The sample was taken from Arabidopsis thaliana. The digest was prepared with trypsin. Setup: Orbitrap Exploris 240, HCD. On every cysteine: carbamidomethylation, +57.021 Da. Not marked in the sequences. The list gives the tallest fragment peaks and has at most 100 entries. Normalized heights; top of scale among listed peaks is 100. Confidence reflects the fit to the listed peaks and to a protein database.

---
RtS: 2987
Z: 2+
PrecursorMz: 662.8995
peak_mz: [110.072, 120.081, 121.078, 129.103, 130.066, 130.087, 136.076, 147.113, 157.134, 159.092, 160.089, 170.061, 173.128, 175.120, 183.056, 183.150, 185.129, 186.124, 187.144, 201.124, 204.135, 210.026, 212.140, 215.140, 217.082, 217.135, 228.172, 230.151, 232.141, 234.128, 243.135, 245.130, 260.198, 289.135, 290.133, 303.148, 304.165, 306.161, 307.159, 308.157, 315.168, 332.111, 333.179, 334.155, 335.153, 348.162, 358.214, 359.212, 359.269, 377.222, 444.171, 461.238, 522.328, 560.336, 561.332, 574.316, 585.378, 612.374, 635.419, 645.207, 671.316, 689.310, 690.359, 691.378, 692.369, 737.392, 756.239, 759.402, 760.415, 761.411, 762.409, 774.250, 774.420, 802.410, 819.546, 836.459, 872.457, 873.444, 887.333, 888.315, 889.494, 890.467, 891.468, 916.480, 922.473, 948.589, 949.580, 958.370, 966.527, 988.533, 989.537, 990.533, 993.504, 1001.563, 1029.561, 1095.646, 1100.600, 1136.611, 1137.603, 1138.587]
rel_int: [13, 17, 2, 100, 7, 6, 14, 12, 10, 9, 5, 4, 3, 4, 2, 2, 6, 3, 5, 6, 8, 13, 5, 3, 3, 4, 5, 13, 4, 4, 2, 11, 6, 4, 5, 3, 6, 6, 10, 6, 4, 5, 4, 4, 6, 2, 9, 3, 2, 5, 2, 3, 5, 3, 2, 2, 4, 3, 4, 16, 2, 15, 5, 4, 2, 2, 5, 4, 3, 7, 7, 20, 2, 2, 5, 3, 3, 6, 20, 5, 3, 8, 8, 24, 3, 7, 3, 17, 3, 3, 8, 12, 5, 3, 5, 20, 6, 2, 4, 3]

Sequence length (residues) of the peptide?
Length: 11 residues.

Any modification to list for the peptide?
No.

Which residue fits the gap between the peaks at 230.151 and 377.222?
The gap is 147.071, which matches phenylalanine (F), residue mass 147.068.

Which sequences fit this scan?
TKFEAIIYVLK (firm, 99%)

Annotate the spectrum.
120.081  immonium F
129.103  y1-H2O
130.087  y1-NH3
136.076  immonium Y
147.113  y1
212.140  b2-H2O
230.151  b2
260.198  y2
359.212  b3-H2O
359.269  y3
377.222  b3
522.328  y4
612.374  y10++
635.419  y5
819.546  y7
948.589  y8
966.527  b8
1095.646  y9